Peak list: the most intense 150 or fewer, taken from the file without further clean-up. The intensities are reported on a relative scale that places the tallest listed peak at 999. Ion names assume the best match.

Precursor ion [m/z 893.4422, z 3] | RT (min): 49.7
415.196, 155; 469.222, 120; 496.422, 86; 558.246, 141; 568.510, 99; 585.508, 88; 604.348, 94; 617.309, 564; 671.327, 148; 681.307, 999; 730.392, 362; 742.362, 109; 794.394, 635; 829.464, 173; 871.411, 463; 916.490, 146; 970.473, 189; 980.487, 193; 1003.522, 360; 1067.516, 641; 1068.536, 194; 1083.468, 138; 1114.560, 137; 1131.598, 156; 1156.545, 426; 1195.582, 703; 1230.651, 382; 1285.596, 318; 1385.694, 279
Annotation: b(3) = 415.196, y(3) = 469.222, PTTEEI internal = 671.327, y(5) = 681.307, y(6)-CH4SO = 730.392, y(6) = 794.394, y(8)-CH4SO = 916.490, y(8) = 980.487, y(9)-CH4SO = 1003.522, y(9) = 1067.516, b(10) = 1156.545, y(10) = 1195.582, y(11)-CH4SO = 1230.651, b(11) = 1285.596
Proposed sequence: DIWPTTEEIAEVVQSSVLPDM[Oxidation]FR, 90%
Mods: oxidation on M21
Formula: C119H184N28O40S
Calculated monoisotopic mass: 2677.2945 Da
Error: +3.8 ppm
Intensity explained: 66%
Bond coverage: 9 of 22

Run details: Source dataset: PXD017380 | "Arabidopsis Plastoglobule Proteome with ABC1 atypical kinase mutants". The sample comes from Arabidopsis thaliana. Sample conditions: strain: Col-0; time: 2.5 weeks growth; medium: soil, 16 hour photoperiod. The enzyme used for digestion was trypsin. The data come from Q Exactive.